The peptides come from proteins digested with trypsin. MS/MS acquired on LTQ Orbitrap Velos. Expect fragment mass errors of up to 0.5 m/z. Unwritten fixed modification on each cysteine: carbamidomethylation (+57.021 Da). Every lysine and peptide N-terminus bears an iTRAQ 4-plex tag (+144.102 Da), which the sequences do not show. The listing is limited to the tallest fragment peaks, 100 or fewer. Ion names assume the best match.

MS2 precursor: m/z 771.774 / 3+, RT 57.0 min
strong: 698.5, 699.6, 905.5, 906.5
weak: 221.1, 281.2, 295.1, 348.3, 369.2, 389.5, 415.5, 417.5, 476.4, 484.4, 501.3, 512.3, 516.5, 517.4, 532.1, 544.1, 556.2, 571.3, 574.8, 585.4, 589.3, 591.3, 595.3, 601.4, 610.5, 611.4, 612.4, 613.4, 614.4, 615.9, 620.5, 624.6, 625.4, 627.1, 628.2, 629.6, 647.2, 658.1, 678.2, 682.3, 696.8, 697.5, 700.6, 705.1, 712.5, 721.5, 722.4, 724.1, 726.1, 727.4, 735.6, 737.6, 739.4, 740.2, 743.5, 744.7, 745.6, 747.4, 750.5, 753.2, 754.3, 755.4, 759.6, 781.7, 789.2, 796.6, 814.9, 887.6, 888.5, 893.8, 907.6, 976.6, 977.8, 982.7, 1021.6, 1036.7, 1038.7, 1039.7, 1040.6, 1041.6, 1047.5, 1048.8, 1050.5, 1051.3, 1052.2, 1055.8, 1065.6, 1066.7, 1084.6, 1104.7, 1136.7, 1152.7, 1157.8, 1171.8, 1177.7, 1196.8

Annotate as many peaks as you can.
* 348.3 = y2
* 417.5 = b1
* 484.4 = b7-H3PO4²⁺
* 516.5 = b2
* 517.4 = b2 M+1
* 613.4 = b13³⁺
* 629.6 = b3
* 698.5 = b4-H3PO4
* 699.6 = b4-H3PO4 M+1
* 705.1 = b9²⁺
* 721.5 = y5
* 753.2 = b10²⁺
* 759.6 = y12²⁺
* 887.6 = y7-H2O
* 905.5 = y7
* 906.5 = y7 M+1
* 1038.7 = b8-H3PO4
* 1065.6 = b7
* 1066.7 = b7 M+1
* 1136.7 = b8
* 1177.7 = y8

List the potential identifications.
1) KVLS(ph)PTAAKPSPFEGK (probable)